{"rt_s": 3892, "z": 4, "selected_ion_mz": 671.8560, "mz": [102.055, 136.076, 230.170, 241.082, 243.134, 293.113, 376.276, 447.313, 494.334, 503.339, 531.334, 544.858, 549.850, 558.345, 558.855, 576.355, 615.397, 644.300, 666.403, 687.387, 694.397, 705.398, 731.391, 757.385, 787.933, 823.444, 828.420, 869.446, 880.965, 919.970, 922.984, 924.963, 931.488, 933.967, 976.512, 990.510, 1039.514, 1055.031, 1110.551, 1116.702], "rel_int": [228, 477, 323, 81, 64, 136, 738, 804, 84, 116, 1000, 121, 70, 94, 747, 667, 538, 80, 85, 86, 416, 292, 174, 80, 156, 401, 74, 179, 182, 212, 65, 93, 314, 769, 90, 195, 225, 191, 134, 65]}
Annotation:
376.276 → y1
447.313 → y2
576.355 → y3
705.398 → y4
731.391 → y10²⁺
787.933 → y11²⁺
880.965 → y13²⁺
931.488 → y14²⁺
531.334 → b2
694.397 → b3
823.444 → b4
1039.514 → b6
1110.551 → b7
869.446 → b12²⁺
933.967 → b13²⁺
990.510 → b14²⁺
1055.031 → b15²⁺
558.345 → y3-H2O
687.387 → y4-H2O
922.984 → y14-NH3²⁺
924.963 → b13-H2O²⁺
503.339 → a2
666.403 → a3
243.134 → internal EL
293.113 → internal YE
102.055 → immonium E
136.076 → immonium Y
230.170 → whole tag
Proposed sequence: (tmt)-TK(lac)YETDAIQRTEELEEAK(tmt), fair, 75%

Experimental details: Sample source (organism): Mus musculus. Conditions of this sample: strain: C57BL/6J; material: quadriceps muscle; extract: TiO2 phosphopeptide enrichment (acetyl-lysine flow-through); sex: male; mixed groups: young, aged, aged + Corylin, pooled reference. Cleaved with trypsin. Recorded on Orbitrap Fusion Lumos.